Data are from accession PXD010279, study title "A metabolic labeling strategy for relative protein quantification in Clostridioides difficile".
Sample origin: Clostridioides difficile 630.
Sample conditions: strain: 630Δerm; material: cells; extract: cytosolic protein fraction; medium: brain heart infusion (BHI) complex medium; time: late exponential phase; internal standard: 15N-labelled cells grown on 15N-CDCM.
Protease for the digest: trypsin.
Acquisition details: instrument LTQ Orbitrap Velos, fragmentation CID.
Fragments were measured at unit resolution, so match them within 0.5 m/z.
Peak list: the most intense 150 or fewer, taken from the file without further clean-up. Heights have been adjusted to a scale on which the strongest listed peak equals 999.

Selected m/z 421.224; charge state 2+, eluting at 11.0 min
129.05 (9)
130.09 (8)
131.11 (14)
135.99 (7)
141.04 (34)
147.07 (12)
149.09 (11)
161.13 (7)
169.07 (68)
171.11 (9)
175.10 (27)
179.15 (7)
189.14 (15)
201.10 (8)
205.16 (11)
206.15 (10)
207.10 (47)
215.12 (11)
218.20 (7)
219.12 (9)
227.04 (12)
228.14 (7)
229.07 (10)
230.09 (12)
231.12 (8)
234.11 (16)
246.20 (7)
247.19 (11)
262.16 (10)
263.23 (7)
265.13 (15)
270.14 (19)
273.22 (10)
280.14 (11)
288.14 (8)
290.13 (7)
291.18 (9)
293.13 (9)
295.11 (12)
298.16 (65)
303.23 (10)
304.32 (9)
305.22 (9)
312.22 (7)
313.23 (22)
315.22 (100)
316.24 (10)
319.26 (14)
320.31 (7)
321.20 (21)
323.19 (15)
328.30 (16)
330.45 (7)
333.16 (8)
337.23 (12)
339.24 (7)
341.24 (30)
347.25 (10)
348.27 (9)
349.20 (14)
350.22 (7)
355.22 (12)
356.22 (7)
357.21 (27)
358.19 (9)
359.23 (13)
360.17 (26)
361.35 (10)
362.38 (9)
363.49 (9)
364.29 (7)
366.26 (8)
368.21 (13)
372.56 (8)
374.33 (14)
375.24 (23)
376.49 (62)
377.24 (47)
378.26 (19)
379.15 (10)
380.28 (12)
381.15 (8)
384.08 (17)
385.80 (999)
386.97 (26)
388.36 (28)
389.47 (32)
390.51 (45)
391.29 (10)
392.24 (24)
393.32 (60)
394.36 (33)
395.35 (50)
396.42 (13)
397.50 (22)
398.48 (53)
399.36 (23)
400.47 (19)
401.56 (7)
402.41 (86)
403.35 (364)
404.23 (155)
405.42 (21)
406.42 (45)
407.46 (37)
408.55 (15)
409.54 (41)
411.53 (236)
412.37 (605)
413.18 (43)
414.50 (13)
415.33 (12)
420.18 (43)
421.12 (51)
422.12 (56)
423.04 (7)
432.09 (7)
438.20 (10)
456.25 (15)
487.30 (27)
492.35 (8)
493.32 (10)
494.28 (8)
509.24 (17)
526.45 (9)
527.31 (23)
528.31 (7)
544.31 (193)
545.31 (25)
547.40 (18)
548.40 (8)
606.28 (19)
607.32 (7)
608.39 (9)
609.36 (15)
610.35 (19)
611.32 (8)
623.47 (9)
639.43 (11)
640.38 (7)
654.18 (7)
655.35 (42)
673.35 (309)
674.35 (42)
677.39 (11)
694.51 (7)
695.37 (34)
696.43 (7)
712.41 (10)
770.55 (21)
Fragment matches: y8^2 (385.80), parent-H2O^2 (412.37), y7 (673.35), y6 (544.31), y3 (315.22), b2 (169.07), y7 isotope (674.35), y7-H2O (655.35), a2 (141.04), b8 (695.37), y5 (487.30), y6 isotope (545.31), b8 isotope (696.43)
Matches: {"APEGTAPAK": "99%"}
Formula: C36H60N10O13
Theoretical neutral mass: 840.4341 Da
Matched intensity: 45%
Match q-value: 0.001
Protein: Calcium-binding adhesion protein (CD630_27970, Q183N3)
Location: 312-320
Taxon: Clostridioides difficile
Neutral mass: 840.433 Da